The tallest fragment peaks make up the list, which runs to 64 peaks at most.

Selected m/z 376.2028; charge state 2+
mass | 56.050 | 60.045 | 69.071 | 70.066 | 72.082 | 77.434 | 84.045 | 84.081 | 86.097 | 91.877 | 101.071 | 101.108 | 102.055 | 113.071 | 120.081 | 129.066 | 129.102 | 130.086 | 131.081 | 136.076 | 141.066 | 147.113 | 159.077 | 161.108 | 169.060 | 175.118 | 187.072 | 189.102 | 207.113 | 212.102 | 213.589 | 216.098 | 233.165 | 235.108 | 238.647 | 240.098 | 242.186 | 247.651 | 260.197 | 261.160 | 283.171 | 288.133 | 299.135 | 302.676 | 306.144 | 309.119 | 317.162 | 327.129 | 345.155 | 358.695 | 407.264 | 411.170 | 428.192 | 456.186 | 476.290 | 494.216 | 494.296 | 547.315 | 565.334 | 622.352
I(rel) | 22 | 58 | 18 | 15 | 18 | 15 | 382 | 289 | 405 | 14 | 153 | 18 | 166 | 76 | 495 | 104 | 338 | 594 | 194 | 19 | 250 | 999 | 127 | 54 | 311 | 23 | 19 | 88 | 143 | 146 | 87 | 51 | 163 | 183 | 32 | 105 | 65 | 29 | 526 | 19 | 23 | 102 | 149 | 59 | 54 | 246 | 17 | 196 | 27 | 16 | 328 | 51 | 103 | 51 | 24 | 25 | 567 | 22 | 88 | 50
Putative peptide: EGASFIK, probability 0.99
Mods: none | Theoretical neutral mass: 750.3912 Da | Matched intensity: 81% | Bond coverage: 6 of 6 | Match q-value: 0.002 | Measured neutral mass: 750.391 Da | Stretches of unproven order: none
Ion assignments: S immonium (60.045), E-H2O immonium (84.045), K-NH3 immonium (84.081), L/I immonium (86.097), int. GA-CO (101.071), K immonium (101.108), a1 (102.055), F immonium (120.081), int. GA (129.066), y1-H2O (129.102), y1-NH3 (130.086), y1 (147.113), a2 (159.077), b2-H2O (169.060), b2 (187.072), int. SF-CO (207.113), int. GAS (216.098), int. FI-CO (233.165), int. SF (235.108), y4-H2O++ (238.647), b3-H2O (240.098), y2-H2O (242.186), y4++ (247.651), y2 (260.197), int. FI (261.160), y5++ (283.171), int. ASF-H2O (288.133), y6-H2O++ (302.676), int. ASF (306.144), b4-H2O (327.129), y3 (407.264), y4-H2O (476.290), y4 (494.296), y5-H2O (547.315), y5 (565.334), y6 (622.352)

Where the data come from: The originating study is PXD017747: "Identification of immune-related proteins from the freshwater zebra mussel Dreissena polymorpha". The specimen is from Dreissena polymorpha. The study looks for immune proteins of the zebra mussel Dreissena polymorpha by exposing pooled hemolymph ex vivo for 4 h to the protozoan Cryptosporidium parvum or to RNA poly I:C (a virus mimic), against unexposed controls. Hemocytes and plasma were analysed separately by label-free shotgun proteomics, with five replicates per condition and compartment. Peptides were generated by digestion with trypsin. Mass spectrometer: Q Exactive HF.